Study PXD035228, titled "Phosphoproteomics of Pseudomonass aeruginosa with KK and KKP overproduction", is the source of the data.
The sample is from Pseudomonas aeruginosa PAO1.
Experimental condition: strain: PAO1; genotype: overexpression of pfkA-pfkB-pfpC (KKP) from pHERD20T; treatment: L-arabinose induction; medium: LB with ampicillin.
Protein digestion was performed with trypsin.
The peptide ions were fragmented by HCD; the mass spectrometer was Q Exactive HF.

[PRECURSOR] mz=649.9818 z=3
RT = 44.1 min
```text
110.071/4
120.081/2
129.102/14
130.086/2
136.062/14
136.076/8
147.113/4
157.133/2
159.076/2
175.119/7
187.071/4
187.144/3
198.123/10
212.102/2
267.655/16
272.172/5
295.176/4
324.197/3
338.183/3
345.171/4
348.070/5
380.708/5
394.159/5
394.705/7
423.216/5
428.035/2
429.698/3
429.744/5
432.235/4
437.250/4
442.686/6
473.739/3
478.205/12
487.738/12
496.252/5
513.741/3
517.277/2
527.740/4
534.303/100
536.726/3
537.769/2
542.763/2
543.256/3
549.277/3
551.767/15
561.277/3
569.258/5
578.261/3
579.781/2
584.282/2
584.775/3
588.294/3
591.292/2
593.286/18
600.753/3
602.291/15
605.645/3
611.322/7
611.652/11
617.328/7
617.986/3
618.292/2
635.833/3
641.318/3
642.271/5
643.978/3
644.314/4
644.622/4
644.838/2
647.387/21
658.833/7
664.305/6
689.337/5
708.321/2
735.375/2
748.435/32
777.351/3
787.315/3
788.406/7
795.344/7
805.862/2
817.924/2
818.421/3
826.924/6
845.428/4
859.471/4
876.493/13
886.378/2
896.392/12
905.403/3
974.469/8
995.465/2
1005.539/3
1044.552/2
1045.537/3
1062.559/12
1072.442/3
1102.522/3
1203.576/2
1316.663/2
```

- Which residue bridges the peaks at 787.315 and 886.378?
  Peak-to-peak difference 99.063; matches valine (V), residue mass 99.068.

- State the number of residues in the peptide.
  Peptide length = 16 residues.

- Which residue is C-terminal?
  Arginine, written R.

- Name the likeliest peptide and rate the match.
  * S(ph)KPHEQVGEQTLPVYR (secure, 98%)

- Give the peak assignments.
  m/z 110.071: H immonium
m/z 136.076: Y immonium
m/z 159.076: int GE-28
m/z 175.119: y1
m/z 187.071: int GE
m/z 198.123: b2-98
m/z 267.655: y4^2
m/z 295.176: b3-98
m/z 324.197: y5^2
m/z 338.183: y2
m/z 345.171: b6-98^2
m/z 394.159: b6^2
m/z 394.705: b7-98^2
m/z 423.216: b8-98^2
m/z 429.744: y7-18^2
m/z 432.235: b4-98
m/z 437.250: y3
m/z 487.738: b9-98^2
m/z 517.277: y4-17
m/z 534.303: y4
m/z 536.726: b9^2
m/z 551.767: b10-98^2
m/z 561.277: b5-98
m/z 591.292: int PHEQV
m/z 600.753: b10^2
m/z 602.291: b11-98^2
m/z 617.328: prec-98^3
m/z 642.271: b11-18^2
m/z 643.978: prec-18^3
m/z 644.314: prec-17^3
m/z 647.387: y5
m/z 658.833: b12-98^2
m/z 689.337: b6-98
m/z 748.435: y6
m/z 787.315: b6
m/z 788.406: b7-98
m/z 817.924: y14-18^2
m/z 818.421: y14-18^2+i
m/z 826.924: y14^2
m/z 845.428: b8-98
m/z 859.471: y7-17
m/z 876.493: y7
m/z 886.378: b7
m/z 974.469: b9-98
m/z 1005.539: y8
m/z 1044.552: y9-18
m/z 1045.537: y9-17
m/z 1062.559: y9
m/z 1072.442: b9
m/z 1102.522: b10-98
m/z 1203.576: b11-98
m/z 1316.663: b12-98

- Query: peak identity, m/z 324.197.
  You are looking at y5^2 at m/z 324.197, which corresponds to the last 5 residues (LPVYR), charge 2+.

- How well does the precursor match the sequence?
  Calculation gives m/z 649.9823, hence an error of -0.8 ppm.

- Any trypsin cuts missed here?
  The peptide contains none.

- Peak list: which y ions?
  y1, y2, y3, y4, y5, y6, y7, y8, y9 and y14.